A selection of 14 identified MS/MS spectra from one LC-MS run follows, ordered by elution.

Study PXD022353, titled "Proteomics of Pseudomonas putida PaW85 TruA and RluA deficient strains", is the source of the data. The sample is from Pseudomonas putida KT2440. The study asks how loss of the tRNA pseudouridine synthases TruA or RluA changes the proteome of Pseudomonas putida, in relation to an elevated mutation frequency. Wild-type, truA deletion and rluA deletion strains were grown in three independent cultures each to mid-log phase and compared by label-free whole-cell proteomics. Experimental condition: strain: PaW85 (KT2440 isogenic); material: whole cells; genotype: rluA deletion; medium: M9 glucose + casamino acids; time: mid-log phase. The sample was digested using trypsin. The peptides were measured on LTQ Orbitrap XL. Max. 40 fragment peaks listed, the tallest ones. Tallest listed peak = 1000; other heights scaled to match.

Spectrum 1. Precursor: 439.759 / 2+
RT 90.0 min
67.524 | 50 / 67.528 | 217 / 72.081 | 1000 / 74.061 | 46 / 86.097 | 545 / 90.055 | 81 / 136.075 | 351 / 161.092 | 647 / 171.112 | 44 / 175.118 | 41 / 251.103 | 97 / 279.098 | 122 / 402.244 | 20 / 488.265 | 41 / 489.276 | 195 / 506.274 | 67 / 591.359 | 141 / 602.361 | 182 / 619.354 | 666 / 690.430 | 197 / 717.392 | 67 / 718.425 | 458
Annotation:
imm. V	72.081
imm. L/I	86.097
y1	90.055
imm. Y	136.075
y2	161.092
VA internal	171.112
b4-H2O	488.265
b4	506.274
a5	591.359
b5	619.354
a6	690.430
b6	718.425
Proposed peptide: RYVSIVAA (near certain)

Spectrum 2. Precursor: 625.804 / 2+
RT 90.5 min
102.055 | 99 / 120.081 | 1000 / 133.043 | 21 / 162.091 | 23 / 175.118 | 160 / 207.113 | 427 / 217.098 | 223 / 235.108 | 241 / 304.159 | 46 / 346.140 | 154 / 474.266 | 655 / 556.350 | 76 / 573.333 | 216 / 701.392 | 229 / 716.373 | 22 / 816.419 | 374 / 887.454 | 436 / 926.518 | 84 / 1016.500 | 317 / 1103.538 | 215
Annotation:
imm. E	102.055
imm. F	120.081
y1	175.118
a2	207.113
b2-H2O	217.098
b2	235.108
y2	304.159
b3-H2O	346.140
y4	474.266
y5	573.333
y6	701.392
y7	816.419
y8	887.454
y9	1016.500
y10	1103.538
Proposed peptide: FSEADQVGLER (near certain)

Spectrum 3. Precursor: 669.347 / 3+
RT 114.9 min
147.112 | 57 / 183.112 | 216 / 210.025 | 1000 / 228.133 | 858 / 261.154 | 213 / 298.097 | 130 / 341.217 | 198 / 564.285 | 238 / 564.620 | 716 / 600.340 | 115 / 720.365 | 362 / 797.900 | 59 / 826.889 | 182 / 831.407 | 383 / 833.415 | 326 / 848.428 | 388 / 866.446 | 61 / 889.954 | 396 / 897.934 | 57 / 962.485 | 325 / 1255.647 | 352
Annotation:
y1	147.112
b3	228.133
y2	261.154
C(+57.02)H internal	298.097
b4	341.217
y7	720.365
y8-NH3	831.407
y15^2	833.415
b8	848.428
y16^2	889.954
b9	962.485
y12	1255.647
Proposed peptide: GAVLIC(+57.02)HPNPVQGGTMLNK (very likely)

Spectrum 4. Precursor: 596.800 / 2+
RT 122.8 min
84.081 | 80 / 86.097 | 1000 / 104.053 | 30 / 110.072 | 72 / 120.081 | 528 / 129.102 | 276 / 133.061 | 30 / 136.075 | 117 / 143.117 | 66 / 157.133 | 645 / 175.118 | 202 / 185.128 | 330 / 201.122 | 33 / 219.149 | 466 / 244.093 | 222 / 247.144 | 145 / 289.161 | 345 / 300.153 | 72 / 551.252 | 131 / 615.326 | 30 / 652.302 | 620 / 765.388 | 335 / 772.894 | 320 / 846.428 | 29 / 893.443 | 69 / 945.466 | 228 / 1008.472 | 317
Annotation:
imm. L/I	86.097
imm. F	120.081
a2	157.133
y1	175.118
b2	185.128
DQ internal	244.093
y2	289.161
b3	300.153
y4	551.252
y5	652.302
y6	765.388
y7	893.443
y8	1008.472
Proposed peptide: ALDQLTFDNR (near certain)

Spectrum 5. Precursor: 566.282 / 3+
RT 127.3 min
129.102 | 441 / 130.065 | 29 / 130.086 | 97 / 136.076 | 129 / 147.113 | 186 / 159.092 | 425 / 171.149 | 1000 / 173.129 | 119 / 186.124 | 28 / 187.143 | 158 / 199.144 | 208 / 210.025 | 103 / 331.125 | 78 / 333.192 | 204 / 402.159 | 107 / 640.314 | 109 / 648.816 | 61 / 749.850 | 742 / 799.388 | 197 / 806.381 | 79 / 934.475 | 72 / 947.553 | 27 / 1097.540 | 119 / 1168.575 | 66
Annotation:
y1-H2O	129.102
y1-NH3	130.086
imm. Y	136.076
y1	147.113
imm. W	159.092
a2	171.149
b2	199.144
SDQ internal	331.125
y2	333.192
SDQA internal	402.159
y10-NH3^2	640.314
y10^2	648.816
y12^2	749.850
y13^2	799.388
y6	806.381
y7	934.475
y8	1097.540
y9	1168.575
Proposed peptide: VVSDQAYKESWAWK (near certain)

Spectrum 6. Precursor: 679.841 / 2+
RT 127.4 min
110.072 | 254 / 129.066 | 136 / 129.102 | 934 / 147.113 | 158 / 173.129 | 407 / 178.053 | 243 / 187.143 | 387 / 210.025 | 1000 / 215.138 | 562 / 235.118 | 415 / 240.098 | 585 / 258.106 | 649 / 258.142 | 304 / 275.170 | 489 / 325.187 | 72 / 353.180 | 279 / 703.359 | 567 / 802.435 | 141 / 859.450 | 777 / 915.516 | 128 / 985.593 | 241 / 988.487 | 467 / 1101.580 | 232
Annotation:
AG internal	129.066
y1-H2O	129.102
y1	147.113
b2-H2O	240.098
b2	258.106
y3-NH3	258.142
y3	275.170
b3-H2O	353.180
y7	703.359
y8	802.435
y9	859.450
y10	988.487
y11	1101.580
Proposed peptide: EQIEGVAEDLAGK (near certain)

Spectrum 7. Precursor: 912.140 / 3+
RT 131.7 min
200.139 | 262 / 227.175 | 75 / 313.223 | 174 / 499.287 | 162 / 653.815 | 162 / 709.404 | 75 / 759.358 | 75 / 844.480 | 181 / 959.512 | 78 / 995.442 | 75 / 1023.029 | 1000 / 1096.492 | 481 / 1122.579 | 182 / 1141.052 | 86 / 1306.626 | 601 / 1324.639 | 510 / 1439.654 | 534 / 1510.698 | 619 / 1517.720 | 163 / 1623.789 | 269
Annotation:
b2	227.175
y11^2	653.815
y13^2	759.358
y8	995.442
y9	1096.492
y20^2	1141.052
y11	1306.626
y13	1517.720
Proposed peptide: LLVQAHLDAKQPNPLTAEQEAEYR (very likely)

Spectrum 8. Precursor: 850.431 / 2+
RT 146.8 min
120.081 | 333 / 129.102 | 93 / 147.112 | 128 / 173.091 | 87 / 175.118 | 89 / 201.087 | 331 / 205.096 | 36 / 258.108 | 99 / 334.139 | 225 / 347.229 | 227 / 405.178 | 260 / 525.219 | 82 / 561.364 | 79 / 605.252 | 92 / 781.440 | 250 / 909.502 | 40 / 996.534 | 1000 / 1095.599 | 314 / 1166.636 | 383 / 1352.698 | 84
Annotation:
imm. F	120.081
y1-H2O	129.102
y1	147.112
a2	173.091
b2	201.087
FG internal	205.096
GEA internal	258.108
EFG internal	334.139
y3	347.229
b4	405.178
y5	561.364
b6	605.252
y7	781.440
y8	909.502
y9	996.534
y10	1095.599
y11	1166.636
y13	1352.698
Proposed peptide: AEFGEAVSQGYTITVK (near certain)

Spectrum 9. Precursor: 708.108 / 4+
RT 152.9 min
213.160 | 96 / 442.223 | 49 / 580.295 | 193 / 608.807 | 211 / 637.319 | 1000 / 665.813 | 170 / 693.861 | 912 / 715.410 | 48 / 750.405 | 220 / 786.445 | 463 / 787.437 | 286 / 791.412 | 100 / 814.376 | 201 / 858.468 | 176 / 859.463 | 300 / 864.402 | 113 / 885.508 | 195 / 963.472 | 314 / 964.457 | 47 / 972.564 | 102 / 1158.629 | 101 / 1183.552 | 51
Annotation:
y11^2	580.295
y12^2	608.807
y13^2	637.319
b12^2	665.813
y14^2	693.861
y15^2	750.405
y7	791.412
b7	814.376
y9	963.472
b11	1183.552
Proposed peptide: GTQYHINPTGNFIIGGPVGDC(+57.02)GLTGRK (very likely)

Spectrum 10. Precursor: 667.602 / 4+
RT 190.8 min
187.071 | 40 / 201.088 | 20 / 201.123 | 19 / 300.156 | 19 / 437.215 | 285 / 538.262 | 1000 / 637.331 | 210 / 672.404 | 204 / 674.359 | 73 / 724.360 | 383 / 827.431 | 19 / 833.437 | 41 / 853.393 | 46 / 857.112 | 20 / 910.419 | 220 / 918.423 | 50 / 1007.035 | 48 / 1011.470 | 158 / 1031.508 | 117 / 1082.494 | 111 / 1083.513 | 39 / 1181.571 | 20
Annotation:
EG internal	187.071
AE internal	201.088
VT internal	201.123
b3	300.156
y3	437.215
y4	538.262
y5	637.331
y6	724.360
y7	853.393
y8	910.419
b19-H2O^2	1007.035
y9	1011.470
y10	1082.494
y11	1181.571
Proposed peptide: VAEGEFLKIEKLEVATGESVTFDR (very likely)

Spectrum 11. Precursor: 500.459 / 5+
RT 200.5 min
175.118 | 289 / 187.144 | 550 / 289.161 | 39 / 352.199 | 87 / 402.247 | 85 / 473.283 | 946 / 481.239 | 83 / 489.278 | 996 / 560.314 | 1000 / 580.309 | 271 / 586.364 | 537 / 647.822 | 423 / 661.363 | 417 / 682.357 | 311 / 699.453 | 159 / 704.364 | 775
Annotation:
y1	175.118
a2	187.144
y2	289.161
b3	352.199
y3	402.247
b4	481.239
y4	489.278
y5	560.314
b5	580.309
b12^2	647.822
y6	661.363
b13^2	704.364
Proposed peptide: TLHEVVSGERDALMADITASLNR (near certain)

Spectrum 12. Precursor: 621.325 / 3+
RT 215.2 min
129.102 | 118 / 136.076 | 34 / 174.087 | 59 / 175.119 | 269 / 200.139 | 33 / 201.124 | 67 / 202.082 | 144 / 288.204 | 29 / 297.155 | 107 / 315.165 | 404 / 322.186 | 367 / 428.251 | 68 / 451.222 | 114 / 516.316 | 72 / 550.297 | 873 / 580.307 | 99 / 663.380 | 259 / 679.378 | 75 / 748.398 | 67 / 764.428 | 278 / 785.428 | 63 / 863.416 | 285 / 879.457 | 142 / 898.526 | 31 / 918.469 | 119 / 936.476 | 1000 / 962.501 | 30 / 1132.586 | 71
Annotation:
a2	174.087
y1	175.119
SL internal	201.124
b2	202.082
b3-H2O	297.155
b3	315.165
y2	322.186
b4	428.251
y4	550.297
y5	663.380
y6	764.428
y7	879.457
y8-H2O	918.469
y8	936.476
Proposed peptide: NSLLAAENIGDTIVEFR (near certain)
Probably co-isolated: FKAGNPLGLVDTMVELR, charge 3, m/z 620.67; its peaks: y2 288.204, y4 516.316, y6 748.398, b8 785.428, y8 962.501

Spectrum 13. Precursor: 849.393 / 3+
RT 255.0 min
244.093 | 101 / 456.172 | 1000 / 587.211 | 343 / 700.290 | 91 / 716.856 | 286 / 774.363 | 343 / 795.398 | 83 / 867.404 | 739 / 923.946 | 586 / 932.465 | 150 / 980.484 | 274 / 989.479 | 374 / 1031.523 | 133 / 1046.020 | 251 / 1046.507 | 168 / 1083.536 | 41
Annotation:
GAD internal	244.093
b5	456.172
b6	587.211
b7	700.290
y12^2	716.856
y13^2	774.363
y6	795.398
y14^2	867.404
y15^2	923.946
y7	932.465
y16^2	980.484
y8	1031.523
y17^2	1046.020
Proposed peptide: (-17.03)-QTGADMLLWDGAC(+57.02)IVHEEFKSR (very likely)

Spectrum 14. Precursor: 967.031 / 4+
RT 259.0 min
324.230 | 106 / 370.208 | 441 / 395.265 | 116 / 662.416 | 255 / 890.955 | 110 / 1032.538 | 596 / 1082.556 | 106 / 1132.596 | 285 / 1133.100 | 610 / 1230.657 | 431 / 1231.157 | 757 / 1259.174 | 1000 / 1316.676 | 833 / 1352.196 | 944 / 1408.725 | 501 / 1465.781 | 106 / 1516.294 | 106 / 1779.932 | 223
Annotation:
LPI internal	324.230
b4	370.208
ALPI internal	395.265
y18^2	1032.538
y20^2	1132.596
y20^2+i	1133.100
y22^2	1230.657
y22^2+i	1231.157
y23^2	1259.174
y24^2	1316.676
y25^2	1352.196
y26^2	1408.725
y15	1779.932
Proposed peptide: NAALPILAATLLADGPVTVGNLPHLHDITTMIELFGR (very likely)